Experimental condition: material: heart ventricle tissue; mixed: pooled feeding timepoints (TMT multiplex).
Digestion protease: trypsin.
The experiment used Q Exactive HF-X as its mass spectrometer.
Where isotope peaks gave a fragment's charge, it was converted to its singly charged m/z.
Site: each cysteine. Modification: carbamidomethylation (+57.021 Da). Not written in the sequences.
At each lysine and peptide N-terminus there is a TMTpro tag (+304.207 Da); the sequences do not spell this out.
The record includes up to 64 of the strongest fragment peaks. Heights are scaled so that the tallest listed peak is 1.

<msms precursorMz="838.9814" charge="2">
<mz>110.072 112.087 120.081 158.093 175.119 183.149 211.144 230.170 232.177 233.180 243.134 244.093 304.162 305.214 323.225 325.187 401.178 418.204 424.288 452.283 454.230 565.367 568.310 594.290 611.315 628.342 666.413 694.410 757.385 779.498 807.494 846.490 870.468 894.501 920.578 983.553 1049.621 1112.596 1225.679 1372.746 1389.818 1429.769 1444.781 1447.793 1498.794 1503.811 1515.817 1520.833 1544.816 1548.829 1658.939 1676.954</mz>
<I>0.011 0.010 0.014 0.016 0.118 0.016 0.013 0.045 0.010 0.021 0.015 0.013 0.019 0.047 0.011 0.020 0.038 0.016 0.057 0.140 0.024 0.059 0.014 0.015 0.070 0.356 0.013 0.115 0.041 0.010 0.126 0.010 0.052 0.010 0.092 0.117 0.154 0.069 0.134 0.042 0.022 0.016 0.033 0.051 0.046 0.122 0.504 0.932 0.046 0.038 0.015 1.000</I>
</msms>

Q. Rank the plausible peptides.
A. FLELLEPLNER (very strong, 99%)

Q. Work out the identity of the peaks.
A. 175.119 -> y1 +R | 304.162 -> y2 +E | 418.204 -> y3 +N | 628.342 -> y5 +PL | 757.385 -> y6 +E | 870.468 -> y7 +L | 983.553 -> y8 +L | 1112.596 -> y9 +E | 1225.679 -> y10 +L | 452.283 -> b1 +F | 565.367 -> b2 +L | 694.410 -> b3 +E | 807.494 -> b4 +L | 920.578 -> b5 +L | 1049.621 -> b6 +E | 158.093 -> y1-NH3 | 401.178 -> y3-NH3 | 611.315 -> y5-NH3 | 424.288 -> a1 | 666.413 -> a3 | 779.498 -> a4 | 1676.954 -> precursor | 325.187 -> int. PLN | 454.230 -> int. EPLN | 112.087 -> imm. R-NH3 | 120.081 -> imm. F | 305.214 -> tag ion

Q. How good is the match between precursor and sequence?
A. The error is +0.8 ppm relative to the theoretical m/z of 838.9808.

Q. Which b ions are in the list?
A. b1, b2, b3, b4, b5 and b6.

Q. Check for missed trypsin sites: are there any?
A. Missed cleavages: none.

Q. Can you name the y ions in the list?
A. y1, y2, y3, y5, y6, y7, y8, y9 and y10.